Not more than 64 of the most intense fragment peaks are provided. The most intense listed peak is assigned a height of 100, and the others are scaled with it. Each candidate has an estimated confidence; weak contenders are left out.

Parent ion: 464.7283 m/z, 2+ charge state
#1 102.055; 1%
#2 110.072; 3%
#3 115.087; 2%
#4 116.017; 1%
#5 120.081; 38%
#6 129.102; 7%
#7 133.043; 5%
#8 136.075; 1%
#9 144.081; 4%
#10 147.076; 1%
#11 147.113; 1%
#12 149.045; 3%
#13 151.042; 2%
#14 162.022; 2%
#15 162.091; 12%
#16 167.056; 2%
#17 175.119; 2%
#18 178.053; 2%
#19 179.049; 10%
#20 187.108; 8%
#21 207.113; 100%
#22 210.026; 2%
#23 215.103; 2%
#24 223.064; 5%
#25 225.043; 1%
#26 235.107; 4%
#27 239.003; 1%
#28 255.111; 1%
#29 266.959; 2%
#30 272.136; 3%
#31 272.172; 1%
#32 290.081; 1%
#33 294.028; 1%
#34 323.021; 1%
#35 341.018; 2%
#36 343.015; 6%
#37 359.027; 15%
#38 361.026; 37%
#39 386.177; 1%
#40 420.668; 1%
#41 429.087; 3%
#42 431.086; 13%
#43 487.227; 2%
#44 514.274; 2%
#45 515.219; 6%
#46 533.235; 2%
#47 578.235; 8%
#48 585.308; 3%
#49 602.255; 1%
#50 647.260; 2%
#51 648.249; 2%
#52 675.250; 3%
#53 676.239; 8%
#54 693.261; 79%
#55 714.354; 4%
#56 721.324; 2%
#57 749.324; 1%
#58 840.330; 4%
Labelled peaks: y1 +R = 175.119, y2 +P = 272.172, y5 +GAN = 514.274, y6 +A = 585.308, y7 +E = 714.354, b2 +DV = 215.103, a2 = 187.108, immonium E = 102.055
Proposed peptides: {"DVEAGANPR": "good, 90%"}
PTMs: none
Molecular formula: C37H61N13O15
Calculated monoisotopic mass: 927.4410 Da
Share of listed intensity explained: 5%
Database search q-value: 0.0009

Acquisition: Digested with trypsin. Acquired on Orbitrap Fusion. The peak lists were processed by MaxQuant, which moves fragments of known charge to their 1+ m/z.